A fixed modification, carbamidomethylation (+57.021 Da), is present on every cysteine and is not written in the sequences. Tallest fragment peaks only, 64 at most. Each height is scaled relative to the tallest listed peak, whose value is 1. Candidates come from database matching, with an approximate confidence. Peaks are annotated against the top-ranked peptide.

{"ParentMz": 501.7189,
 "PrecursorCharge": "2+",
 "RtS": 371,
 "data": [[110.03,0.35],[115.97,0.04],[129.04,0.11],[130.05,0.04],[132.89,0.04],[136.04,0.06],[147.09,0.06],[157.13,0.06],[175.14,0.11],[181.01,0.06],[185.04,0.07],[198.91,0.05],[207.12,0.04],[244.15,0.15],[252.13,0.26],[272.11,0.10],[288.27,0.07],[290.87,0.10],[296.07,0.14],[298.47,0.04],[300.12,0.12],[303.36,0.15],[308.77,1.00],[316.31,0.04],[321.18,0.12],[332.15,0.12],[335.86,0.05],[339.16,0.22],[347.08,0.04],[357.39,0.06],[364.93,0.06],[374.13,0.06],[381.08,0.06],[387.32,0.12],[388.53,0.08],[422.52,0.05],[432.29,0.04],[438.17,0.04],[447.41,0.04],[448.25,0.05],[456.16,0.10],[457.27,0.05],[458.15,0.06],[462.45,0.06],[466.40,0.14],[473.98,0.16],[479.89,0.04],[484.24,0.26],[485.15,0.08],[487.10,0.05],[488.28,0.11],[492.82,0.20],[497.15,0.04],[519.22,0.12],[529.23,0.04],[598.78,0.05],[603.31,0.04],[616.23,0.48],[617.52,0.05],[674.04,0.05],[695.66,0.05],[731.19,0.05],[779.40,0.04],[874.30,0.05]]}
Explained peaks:
129.04: y1-H2O+
147.09: y1+
244.15: a2+
272.11: b2+
303.36: y2+
308.77: y5++
387.32: b3+
432.29: y3+
484.24: b4+
485.15: b4+ 13C
492.82: p-H2O++
519.22: y4+
616.23: y5+
Shortlist:
1. [Gln->pyro-Glu]-QCDPSERK (0.99)
Calculated monoisotopic mass: 1001.4236 Da; Precursor mass error: -0.4 ppm; Matched intensity: 42%; From protein: Mitochondrial amidoxime-reducing component 1 (MTARC1, Q5VT66); Position in protein: 299-306; Measured neutral mass: 1001.423 Da; Order not shown by the fragments: Q1-C2

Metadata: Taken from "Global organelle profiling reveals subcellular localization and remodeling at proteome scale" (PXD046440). Species listed for the study: Homo sapiens and Human coronavirus OC43. Sample conditions: strain: HEK293; material: cells. Digestion protease: trypsin. Instrument used: Orbitrap Fusion Lumos. Fragmentation used: HCD. Fragment tolerance: 0.5 m/z.